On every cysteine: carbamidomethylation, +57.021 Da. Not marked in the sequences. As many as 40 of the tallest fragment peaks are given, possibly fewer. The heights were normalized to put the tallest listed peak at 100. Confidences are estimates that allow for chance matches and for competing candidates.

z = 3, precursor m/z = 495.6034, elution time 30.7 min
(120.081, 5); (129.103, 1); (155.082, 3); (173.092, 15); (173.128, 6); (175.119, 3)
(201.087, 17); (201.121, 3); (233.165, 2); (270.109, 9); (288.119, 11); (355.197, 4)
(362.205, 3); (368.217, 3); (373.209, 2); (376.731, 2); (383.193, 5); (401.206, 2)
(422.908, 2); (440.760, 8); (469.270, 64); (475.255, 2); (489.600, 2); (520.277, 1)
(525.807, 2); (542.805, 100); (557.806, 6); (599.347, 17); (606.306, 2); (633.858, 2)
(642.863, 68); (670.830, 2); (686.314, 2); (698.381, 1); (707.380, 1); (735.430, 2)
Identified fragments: 120.081 immonium F, 155.082 int. PG, 173.092 a2, 175.119 y1, 201.087 b2, 270.109 b3-H2O, 288.119 b3, 368.217 y7-NH3²⁺, 373.209 a4, 376.731 y7²⁺, 383.193 b4-H2O, 401.206 b4, 440.760 y9²⁺, 469.270 y10²⁺, 489.600 p-H2O³⁺, 542.805 y11²⁺, 599.347 y12²⁺, 633.858 y13-H2O²⁺, 642.863 y13²⁺, 698.381 y14-H2O²⁺, 707.380 y14²⁺, 735.430 y7-NH3
Potential peptides: {"AESLFGGAPGPRAVR": "99%"}
Mods: none; Monoisotopic mass: 1483.7896 Da; Precursor mass error: -0.8 ppm; Explained intensity: 90%; Bond coverage: 8 of 14; Measured neutral mass: 1483.788 Da; Stretches of unproven order: G7-A8, P9-V14

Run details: The sample: run type: standard. Frag. method: HCD. The sample consists of synthetic peptides.